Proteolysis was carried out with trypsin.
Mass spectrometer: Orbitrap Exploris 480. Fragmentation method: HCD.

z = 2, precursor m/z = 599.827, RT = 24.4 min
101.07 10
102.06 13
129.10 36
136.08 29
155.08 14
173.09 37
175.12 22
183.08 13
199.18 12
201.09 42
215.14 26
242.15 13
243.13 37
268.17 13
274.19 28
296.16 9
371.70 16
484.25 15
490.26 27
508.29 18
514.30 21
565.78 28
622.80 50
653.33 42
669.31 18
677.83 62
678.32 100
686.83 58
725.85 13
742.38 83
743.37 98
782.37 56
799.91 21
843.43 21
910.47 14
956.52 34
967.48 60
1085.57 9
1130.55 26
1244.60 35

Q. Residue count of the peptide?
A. It contains 11 residues.

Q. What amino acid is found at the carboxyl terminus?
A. R = arginine.

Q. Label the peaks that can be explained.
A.
175.12,y1
742.38,y7
371.70,y7 2+
843.43,y8
956.52,y9
1085.57,y10
243.13,b2
215.14,a2
102.06,immonium E

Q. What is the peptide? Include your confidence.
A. {"IELTPNGAIDR": "99%"}

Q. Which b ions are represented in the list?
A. b2.

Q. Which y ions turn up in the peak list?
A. y1, y7, y8, y9 and y10.